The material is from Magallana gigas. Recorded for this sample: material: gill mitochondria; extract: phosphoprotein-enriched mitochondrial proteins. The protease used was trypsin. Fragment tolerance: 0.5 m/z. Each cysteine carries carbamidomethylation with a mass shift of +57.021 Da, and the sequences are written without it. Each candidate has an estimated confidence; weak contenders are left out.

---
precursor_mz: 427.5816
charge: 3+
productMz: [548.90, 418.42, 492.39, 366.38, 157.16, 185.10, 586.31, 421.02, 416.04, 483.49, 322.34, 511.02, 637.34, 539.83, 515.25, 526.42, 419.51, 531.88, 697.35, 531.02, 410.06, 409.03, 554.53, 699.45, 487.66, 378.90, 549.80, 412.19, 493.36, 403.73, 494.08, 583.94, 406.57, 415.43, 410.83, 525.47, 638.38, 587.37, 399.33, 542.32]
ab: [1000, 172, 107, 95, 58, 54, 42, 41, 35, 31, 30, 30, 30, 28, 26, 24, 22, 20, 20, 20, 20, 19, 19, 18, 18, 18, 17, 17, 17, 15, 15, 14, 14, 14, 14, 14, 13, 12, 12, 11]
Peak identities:
586.31: y5
322.34: y6++ +G
492.39: y9++ +QVI
548.90: y10++ +I
366.38: y10+++
185.10: b2 +AI
511.02: b10++
539.83: y10-H2O++
157.16: a2
587.37: y5 isotope
Ranking:
  AIIQVIGHTSNK 0.99
PTMs: none | Matched intensity: 66% | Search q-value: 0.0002 | Neutral mass: 1279.723 Da | Order not shown by the fragments: A1-I2, Q4-I6, H8-S10, N11-K12